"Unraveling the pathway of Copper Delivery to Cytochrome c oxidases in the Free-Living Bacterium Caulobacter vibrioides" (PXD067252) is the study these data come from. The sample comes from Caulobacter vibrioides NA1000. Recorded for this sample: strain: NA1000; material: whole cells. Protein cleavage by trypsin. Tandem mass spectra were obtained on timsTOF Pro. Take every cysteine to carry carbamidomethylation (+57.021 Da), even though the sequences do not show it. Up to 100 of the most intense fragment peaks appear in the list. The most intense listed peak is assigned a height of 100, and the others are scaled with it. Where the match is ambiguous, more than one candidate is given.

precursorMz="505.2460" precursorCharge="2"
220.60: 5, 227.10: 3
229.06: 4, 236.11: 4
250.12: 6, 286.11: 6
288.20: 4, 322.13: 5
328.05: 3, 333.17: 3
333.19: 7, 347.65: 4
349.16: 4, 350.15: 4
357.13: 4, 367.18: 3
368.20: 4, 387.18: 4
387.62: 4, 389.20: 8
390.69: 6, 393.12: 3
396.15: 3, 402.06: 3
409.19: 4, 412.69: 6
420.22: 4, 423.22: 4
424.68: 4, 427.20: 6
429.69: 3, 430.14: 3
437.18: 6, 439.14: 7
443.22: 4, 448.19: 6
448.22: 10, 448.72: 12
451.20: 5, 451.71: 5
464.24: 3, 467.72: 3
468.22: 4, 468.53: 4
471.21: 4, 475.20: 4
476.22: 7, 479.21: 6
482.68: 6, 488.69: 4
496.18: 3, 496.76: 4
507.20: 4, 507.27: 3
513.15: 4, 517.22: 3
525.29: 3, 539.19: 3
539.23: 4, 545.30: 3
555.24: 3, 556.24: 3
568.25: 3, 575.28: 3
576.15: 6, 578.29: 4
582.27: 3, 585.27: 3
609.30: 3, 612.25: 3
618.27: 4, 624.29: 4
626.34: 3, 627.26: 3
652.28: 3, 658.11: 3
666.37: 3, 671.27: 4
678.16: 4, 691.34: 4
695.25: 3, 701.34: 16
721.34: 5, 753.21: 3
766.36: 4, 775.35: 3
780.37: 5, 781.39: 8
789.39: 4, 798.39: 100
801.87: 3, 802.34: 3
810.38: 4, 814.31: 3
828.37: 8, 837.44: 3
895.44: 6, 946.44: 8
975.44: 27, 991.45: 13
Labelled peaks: y2 = 333.19, y3 = 420.22, y6 = 701.34, y7 = 798.39, y8 = 895.44, y8^2+ = 448.22, y7-H2O = 780.37, y7-H2O^2+ = 390.69, internal PPGHS = 476.22, internal PGHSSW = 652.28
Best hit: NPPGHSSWK
ID confidence: secure, 99%
Competing matches: none
Mods: none
Backbone bonds with an ion: 5 of 8
Protein's organism: Caulobacter vibrioides
Observed mass: 1008.477 Da